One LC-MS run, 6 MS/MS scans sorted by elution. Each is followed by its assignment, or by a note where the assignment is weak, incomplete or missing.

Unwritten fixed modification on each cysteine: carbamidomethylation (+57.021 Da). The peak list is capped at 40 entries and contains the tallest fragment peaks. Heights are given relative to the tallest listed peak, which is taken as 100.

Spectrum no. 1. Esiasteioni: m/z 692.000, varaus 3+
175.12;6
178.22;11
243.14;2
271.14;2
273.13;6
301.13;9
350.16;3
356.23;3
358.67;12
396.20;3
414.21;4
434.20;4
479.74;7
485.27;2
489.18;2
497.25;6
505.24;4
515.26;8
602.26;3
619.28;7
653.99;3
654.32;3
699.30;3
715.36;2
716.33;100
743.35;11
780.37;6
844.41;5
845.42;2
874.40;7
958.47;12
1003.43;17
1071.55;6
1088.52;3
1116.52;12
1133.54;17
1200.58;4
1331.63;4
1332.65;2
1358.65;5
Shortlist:
1. HYITPMMELK[GG]PNAGSDR (99%)
PTMs: a diglycine remnant of ubiquitin on K10; Protein match: Ran-specific GTPase-activating protein (RANBP1, P43487)
Ion assignments: y7 = 716.33 | b8 = 1003.43 | b9 = 1116.52 | y8 = 958.47 | y7++ = 358.67 | b6 = 743.35 | b2 = 301.13 | b4 = 515.26 | y8++ = 479.74 | b7 = 874.40 | y6 = 619.28 | y13++ = 780.37 | a2 = 273.13 | y9 = 1071.55 | b4-H2O = 497.25 | y1 = 175.12 | internal-PMMELK[GG] = 844.41 | b10 = 1358.65 | y4 = 434.20 | y5 = 505.24 | b3 = 414.21 | y11 = 1331.63 | b3-H2O = 396.20 | internal-PMMEL = 602.26 | y7-NH3++ = 350.16 | internal-LK[GG] = 356.23 | a9 = 1088.52 | y7-NH3 = 699.30 | internal-PMME = 489.18 | internal-ELK[GG] = 485.27 | a6 = 715.36

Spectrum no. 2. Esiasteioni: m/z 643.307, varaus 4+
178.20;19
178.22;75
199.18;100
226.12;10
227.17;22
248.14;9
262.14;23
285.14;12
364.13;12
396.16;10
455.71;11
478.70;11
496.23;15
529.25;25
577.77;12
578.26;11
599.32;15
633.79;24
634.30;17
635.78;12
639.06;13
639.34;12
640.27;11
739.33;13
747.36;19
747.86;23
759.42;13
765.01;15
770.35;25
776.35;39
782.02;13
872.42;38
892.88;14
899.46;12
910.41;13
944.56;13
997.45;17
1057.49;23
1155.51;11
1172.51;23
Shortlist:
1. LIQFHFHW[Dioxidation]GSLDGQGSEHTVDK (35%)
2. none of these (65%)
Ion assignments: a2 = 199.18 | y8 = 872.42 | y10++ = 529.25 | b20+++ = 770.35 | y10 = 1057.49 | y2 = 262.14 | y11 = 1172.51 | b2 = 227.17 | b10-H2O++ = 634.30 | y5 = 599.32 | y16++ = 892.88 | y20+++ = 782.02 | prec-NH3++++ = 639.06 | y19+++ = 739.33 | y11-H2O++ = 577.77 | internal-FH = 285.14 | y11-NH3 = 1155.51 | y11-NH3++ = 578.26

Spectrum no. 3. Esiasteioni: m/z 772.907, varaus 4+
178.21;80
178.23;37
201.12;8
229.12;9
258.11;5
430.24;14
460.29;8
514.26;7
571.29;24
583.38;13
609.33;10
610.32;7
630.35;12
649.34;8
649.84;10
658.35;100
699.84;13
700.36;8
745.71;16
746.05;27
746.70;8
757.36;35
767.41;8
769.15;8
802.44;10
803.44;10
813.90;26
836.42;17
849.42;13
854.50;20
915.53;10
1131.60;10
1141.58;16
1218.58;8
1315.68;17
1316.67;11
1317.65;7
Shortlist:
1. KLLLDPSSPPTK[GG]ALN[Deamidated]GAEPNYHSLPSAR (90%)
PTMs: a diglycine remnant of ubiquitin on K12 and deamidation on N15; Protein match: Ragulator complex protein LAMTOR1 (LAMTOR1, Q6IAA8)
Ion assignments: y14++ = 757.36 | y20+++ M+1 = 746.05 | y15++ = 813.90 | y10++ = 571.29 | b8 = 854.50 | y20+++ = 745.71 | y10 = 1141.58 | y4 = 430.24 | y16++ = 849.42 | b5 = 583.38 | y13++ = 699.84 | y6 = 630.35 | internal-PPTK[GG]A = 609.33 | y7 = 767.41 | y9-NH3++ = 514.26

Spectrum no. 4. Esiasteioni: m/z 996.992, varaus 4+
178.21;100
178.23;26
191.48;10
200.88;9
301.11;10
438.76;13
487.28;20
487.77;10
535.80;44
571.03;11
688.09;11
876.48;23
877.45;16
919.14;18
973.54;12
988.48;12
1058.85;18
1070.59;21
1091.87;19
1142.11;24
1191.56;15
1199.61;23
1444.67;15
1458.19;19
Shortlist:
1. GENLEAVVCEEPQVK[GG]YSTLHTQSAEPPPPPEPARI selected as M+1 (60%)
2. none of these (40%)
Ion assignments: y10++ = 535.80 | y8 = 876.48 | y10 = 1070.59 | y9++ = 487.28 | y8++ = 438.76 | y9 = 973.54 | b3 = 301.11

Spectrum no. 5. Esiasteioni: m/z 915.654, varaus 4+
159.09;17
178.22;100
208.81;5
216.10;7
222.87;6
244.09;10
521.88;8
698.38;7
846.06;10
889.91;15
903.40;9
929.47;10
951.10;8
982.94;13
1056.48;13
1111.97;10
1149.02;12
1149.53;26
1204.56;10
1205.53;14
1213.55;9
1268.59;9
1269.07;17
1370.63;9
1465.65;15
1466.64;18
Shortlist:
1. N[Deamidated]QSQGYNQWQQGQFWGQKPWSQHYHQGYY (25%)
2. NQSQGYNQWQQGQ[Deamidated]FWGQKPWSQHYHQGYY (15%)
3. NQSQGYNQWQQ[Deamidated]GQFWGQKPWSQHYHQGYY (5%)
4. NQ[Deamidated]SQGYNQWQQGQFWGQKPWSQHYHQGYY (5%)
5. none of these (50%)
The site of the modification is ambiguous.
Ion assignments for the first candidate: y18++ M+1 = 1149.53 | W immonium = 159.09 | y14++ = 889.91 | y16++ = 1056.48 | y15++ = 982.94 | y18++ = 1149.02 | b2 = 244.09 | a2 = 216.10

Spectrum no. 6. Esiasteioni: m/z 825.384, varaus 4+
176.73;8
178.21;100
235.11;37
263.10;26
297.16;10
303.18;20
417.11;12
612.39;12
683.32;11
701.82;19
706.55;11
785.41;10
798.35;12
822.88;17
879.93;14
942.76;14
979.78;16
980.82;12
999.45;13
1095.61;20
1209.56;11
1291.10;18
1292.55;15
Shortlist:
1. DFVNK[GG]YTDLDSELK[GG]IMCTVDHQDQR (40%)
2. none of these (60%)
Ion assignments: a2 = 235.11 | b2 = 263.10 | y2 = 303.18 | y11++ = 701.82 | y20++ = 1291.10 | y12++ = 822.88 | y22+++ = 979.78 | b23+++ = 999.45 | y6 = 798.35 | y19++ = 1209.56 | y5 = 683.32

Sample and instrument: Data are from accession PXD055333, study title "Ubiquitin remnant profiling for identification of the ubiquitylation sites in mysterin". Species sampled: Homo sapiens. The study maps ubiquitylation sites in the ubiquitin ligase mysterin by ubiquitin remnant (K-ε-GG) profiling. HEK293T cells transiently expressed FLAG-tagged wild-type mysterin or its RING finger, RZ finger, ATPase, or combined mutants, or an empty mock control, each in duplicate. Conditions of this sample: strain: HEK293T; material: cells; genotype: mysterin RZ finger mutant (H4509A) overexpression; extract: K-ε-GG ubiquitin remnant peptide enrichment. Proteins were cut into peptides with trypsin. Which instrument and fragmentation? Orbitrap Fusion Lumos and HCD.